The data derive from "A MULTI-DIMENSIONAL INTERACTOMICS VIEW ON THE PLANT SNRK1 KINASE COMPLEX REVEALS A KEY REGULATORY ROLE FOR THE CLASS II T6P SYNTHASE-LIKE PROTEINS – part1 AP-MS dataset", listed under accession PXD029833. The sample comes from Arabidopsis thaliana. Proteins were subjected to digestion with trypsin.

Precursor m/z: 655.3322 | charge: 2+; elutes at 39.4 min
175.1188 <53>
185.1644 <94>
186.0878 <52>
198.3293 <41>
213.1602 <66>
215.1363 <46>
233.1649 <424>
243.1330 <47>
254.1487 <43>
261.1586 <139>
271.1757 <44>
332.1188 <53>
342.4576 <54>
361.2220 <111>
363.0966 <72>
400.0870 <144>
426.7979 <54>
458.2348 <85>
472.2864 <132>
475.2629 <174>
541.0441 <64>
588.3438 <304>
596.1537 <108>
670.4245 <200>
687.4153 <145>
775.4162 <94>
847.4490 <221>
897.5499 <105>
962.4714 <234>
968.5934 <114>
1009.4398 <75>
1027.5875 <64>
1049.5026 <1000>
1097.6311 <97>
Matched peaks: 175.1188: y1 +R, 361.2220: y3 +SV, 475.2629: y4 +N, 588.3438: y5 +I, 687.4153: y6 +V, 847.4490: y7 +C[Carbamidomethyl], 962.4714: y8 +D, 1049.5026: y9 +S, 261.1586: b2 +LF, 458.2348: y4-NH3, 233.1649: a2, 185.1644: internal-VI-CO, 213.1602: internal-VI, 363.0966: internal-SDC[Carbamidomethyl]
Ranking: {"LFSDC[Carbamidomethyl]VINSVR": "very strong"}
Elemental formula: C56H92N16O18S | Precursor mass error: +0.2 ppm | Cleavages seen: 8 of 10 | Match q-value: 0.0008